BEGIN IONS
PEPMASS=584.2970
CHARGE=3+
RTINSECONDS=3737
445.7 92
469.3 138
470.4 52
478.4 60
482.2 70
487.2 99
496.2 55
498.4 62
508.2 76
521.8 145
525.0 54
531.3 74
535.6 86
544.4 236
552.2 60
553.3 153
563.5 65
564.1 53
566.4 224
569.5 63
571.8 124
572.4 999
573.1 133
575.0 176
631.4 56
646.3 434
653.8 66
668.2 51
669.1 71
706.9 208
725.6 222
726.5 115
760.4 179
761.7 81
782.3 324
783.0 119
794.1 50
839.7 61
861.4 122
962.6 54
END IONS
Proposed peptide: NKQVDGFTTNPSLMAK
ID confidence: highly likely, 90%
Close rivals: -
PTMs: none | Precursor error: -1.6 ppm | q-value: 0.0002 | From protein: Transaldolase (NWMN_1672, A0A0H3K955) | Protein positions: 24-39 | Organism: Staphylococcus aureus | Precursor neutral mass: 1749.869 Da | Residues the ladder does not order: N1-F7, P11-K16
Peak labels: {"445.7": "b8++", "487.2": "b9-H2O++", "496.2": "b9++", "531.3": "y5-H2O", "544.4": "b10-H2O++", "553.3": "b10++", "646.3": "y6", "760.4": "y7", "861.4": "y8", "962.6": "y9"}

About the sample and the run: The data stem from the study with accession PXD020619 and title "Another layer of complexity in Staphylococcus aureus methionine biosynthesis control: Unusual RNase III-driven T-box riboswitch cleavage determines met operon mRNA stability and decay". Organism(s): Staphylococcus aureus subsp. aureus str. Newman. The protease used was trypsin. Fragment ions were generated by CID. Fragment tolerance: 0.5 m/z.